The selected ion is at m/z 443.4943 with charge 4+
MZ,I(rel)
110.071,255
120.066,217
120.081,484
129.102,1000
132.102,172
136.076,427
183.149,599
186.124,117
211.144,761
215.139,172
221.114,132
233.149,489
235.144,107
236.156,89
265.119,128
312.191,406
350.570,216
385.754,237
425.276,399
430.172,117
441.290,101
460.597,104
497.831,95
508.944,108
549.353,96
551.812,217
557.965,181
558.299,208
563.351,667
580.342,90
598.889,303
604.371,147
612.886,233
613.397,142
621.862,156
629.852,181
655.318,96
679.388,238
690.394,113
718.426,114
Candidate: VYEHWVPREKILTT
Match confidence: 0.90
Precursor mass error: +0.9 ppm; Backbone bonds with an ion: 5 of 13; From protein: UDP-glucose 6-dehydrogenase (UGDH, O60701); Observed mass: 1769.948 Da; Order not fixed by the main ion series: Y2-E3, W5-L12
Annotated peaks:
mz,ion
136.08,imm(Y)
110.07,imm(H)
120.07,y1
558.30,y13(3+) iso1
557.97,y13(3+)
621.86,y10(2+)
221.11,y2
265.12,b4(2+)
690.39,y11(2+)
235.14,a2
460.60,y11(3+)

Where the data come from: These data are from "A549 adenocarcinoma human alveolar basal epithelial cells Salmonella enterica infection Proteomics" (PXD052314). The study's record names Escherichia coli and Homo sapiens. Sample details: strain: A549; material: cells. The spectra come from peptides that were not subjected to protease digestion. Instrument: Orbitrap Exploris 480, HCD.